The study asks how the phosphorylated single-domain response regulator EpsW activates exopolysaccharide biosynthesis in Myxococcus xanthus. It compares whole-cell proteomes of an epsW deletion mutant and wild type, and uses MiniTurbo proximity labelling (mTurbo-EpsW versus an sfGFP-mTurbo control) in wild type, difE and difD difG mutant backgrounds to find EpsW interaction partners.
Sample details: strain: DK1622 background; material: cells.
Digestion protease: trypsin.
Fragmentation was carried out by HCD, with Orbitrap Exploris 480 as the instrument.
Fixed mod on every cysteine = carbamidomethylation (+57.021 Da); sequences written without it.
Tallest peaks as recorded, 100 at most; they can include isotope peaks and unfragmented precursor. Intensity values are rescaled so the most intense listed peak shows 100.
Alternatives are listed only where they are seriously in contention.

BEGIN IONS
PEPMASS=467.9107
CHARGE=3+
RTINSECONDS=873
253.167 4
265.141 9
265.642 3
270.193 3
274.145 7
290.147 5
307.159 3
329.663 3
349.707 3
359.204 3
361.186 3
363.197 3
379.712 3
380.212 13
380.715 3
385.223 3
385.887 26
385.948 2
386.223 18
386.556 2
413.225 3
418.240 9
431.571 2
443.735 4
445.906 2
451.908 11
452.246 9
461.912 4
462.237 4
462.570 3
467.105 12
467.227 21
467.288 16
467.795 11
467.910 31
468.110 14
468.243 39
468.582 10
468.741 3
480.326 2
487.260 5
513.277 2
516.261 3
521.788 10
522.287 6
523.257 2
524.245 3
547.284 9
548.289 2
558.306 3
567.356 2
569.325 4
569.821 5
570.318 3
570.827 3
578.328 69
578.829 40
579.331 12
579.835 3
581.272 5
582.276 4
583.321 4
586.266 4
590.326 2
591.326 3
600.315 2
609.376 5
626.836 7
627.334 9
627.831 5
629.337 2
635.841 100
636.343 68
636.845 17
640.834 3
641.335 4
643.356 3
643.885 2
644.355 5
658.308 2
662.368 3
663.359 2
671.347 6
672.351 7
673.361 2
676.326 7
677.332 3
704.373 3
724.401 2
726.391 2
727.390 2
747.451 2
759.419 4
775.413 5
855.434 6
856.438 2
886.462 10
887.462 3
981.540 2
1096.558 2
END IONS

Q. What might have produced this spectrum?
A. MDIRPIEEKDR - 0.99

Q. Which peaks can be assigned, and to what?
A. 265.141 y4-H2O++, 265.642 y4-H2O++ iso1, 270.193 IR internal, 274.145 y4++, 290.147 y2, 307.159 b5++, 329.663 y5-H2O++, 385.887 y9+++, 386.223 y9+++ iso1, 386.556 y9+++ iso2, 418.240 y3, 443.735 y7++, 462.237 prec-NH3+++, 462.570 prec-NH3+++ iso1, 467.910 prec+++, 468.243 prec+++ iso1, 468.582 prec+++ iso2, 480.326 IRPI internal, 513.277 y8-NH3++, 516.261 b4, 521.788 y8++, 522.287 y8++ iso1, 547.284 y4, 548.289 y4 iso1, 569.325 y9-H2O++, 569.821 y9-NH3++, 570.318 y9-NH3++ iso1, 578.328 y9++, 578.829 y9++ iso1, 579.331 y9++ iso2, 579.835 y9++ iso3, 626.836 y10-H2O++, 627.334 y10-NH3++, 627.831 y10-NH3++ iso1, 635.841 y10++, 636.343 y10++ iso1, 636.845 y10++ iso2, 658.308 y5-H2O, 676.326 y5, 677.332 y5 iso1, 726.391 b6, 727.390 b6 iso1, 855.434 b7, 856.438 b7 iso1, 886.462 y7, 887.462 y7 iso1